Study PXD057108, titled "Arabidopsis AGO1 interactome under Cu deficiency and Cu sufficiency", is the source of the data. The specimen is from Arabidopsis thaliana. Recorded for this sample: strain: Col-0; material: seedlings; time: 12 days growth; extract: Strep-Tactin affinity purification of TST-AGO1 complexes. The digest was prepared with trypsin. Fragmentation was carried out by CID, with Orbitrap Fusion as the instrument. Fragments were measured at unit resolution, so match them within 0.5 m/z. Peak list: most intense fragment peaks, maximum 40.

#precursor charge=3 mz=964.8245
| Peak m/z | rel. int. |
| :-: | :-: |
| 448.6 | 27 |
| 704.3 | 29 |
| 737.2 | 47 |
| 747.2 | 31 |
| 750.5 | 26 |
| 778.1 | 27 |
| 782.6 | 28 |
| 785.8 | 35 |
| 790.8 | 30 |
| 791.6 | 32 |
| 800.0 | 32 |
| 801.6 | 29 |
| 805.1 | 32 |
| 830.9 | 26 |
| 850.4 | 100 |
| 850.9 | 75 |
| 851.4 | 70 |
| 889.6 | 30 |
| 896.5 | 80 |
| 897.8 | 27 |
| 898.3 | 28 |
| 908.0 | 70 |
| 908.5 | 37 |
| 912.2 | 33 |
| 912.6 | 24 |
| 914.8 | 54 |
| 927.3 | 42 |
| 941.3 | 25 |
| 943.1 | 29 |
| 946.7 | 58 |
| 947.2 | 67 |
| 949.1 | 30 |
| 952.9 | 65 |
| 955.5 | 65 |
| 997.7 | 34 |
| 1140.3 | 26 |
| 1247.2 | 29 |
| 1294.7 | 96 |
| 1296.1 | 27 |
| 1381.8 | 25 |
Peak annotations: y9 896.5, y10 +T 997.7, y13 +PAE 1294.7, y14 +S 1381.8, y20 2+ 927.3, b16 2+ 800.0, b26 2+ 1247.2, b27 2+ +P 1296.1, b16-H2O 2+ 790.8, b14-H2O 2+ or b14-NH3 2+ 704.3
Best match: QQQQRPATTVAGASSSPAETPSVAAAPQR, highly likely, 90%
Monoisotopic mass: 2891.4486 Da; Intensity explained: 25%; Bonds covered: 7 of 28; Residues the ladder does not order: Q1-T9, V10-S15, P17-E19, P21-A26, Q28-R29